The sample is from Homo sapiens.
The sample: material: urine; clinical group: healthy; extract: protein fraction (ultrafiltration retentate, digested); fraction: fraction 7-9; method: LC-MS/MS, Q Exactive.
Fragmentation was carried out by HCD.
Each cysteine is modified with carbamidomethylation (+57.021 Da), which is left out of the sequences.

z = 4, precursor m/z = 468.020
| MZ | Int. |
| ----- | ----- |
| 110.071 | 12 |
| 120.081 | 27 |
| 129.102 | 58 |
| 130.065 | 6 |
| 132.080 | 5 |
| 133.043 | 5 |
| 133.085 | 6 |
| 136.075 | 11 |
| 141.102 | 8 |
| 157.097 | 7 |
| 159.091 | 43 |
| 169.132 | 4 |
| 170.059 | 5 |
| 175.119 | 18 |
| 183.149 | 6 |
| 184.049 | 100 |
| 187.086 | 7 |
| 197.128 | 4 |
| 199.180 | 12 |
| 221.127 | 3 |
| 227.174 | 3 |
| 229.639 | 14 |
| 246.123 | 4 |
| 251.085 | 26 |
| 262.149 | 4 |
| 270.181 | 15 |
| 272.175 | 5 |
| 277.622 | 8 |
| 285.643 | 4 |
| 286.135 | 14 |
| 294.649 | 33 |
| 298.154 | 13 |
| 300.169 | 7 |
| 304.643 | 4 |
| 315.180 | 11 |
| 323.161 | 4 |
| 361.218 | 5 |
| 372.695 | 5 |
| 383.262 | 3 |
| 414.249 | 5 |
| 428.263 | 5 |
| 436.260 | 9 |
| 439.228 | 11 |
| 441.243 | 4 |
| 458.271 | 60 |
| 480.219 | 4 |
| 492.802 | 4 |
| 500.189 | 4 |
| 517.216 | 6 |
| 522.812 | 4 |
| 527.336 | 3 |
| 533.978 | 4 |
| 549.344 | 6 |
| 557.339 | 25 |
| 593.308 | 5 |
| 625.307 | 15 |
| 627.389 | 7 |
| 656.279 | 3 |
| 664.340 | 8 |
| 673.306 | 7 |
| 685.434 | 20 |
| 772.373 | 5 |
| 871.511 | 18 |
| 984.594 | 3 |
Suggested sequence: CGKNGVGVLIWKVPVSR
ID confidence: 99%
Lower-ranked matches: none in contention
Modifications: only the fixed ones; Calculated mass: 1868.0455 Da; Share of listed intensity explained: 39%; Backbone bonds with an ion: 12 of 16; Protein's organism: Homo sapiens
Peaks accounted for: 133.043 -> a1; 159.091 -> immonium W; 175.119 -> y1; 221.127 -> y4-NH3(2+); 229.639 -> y4(2+); 262.149 -> y2; 270.181 -> int GVL; 361.218 -> y3; 383.262 -> int GVLI; 414.249 -> int WKV; 428.263 -> int IWK; 436.260 -> y7(2+); 441.243 -> y4-NH3; 458.271 -> y4; 492.802 -> y8(2+); 500.189 -> b5-NH3; 517.216 -> b5; 527.336 -> int IWKV; 549.344 -> y9(2+); 557.339 -> y5; 627.389 -> y11(2+); 656.279 -> b7-NH3; 673.306 -> b7; 685.434 -> y6; 772.373 -> b8; 871.511 -> y7; 984.594 -> y8